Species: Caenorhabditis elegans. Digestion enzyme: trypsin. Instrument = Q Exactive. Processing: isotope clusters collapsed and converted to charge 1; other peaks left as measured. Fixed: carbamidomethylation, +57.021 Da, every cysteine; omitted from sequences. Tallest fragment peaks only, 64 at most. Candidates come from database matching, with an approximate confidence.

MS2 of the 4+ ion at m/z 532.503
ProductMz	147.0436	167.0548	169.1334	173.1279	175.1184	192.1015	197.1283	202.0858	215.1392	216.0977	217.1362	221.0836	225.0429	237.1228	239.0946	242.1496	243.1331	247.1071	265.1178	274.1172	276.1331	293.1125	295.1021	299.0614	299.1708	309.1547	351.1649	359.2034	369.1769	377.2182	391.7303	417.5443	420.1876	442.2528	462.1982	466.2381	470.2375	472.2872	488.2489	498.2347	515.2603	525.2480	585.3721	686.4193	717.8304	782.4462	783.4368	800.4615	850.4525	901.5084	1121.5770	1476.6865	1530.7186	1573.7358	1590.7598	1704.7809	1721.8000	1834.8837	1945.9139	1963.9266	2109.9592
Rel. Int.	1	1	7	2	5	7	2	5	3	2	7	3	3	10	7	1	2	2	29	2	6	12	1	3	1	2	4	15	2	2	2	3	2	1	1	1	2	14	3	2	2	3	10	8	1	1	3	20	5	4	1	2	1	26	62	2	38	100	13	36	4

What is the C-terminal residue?
It is arginine (R).

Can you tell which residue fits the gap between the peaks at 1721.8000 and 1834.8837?
The difference is 113.0837, which corresponds to leucine or isoleucine (L/I), residue mass 113.0841.

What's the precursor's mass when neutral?
The value is 2125.983 Da, the product of (m/z − 1.00728) and 4.

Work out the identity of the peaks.
175.1184: y1, 466.2381: y3, 850.4525: y6, 1121.5770: y8, 417.5443: y9 3+, 1590.7598: y12, 1721.8000: y13, 1834.8837: y14, 1963.9266: y15, 293.1125: b2, 1476.6865: y11-NH3, 1573.7358: y12-NH3, 1704.7809: y13-NH3, 1945.9139: y15-H2O, 265.1178: a2, 215.1392: int EL-CO, 243.1331: int EL

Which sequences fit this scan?
YELMPNEERDRVEYQR (prob. 99%)

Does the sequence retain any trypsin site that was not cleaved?
2 in total, after R9 and R11.

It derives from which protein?
DUF4806 domain-containing protein (C28C12.12, Q95QT5), residues 147 to 162.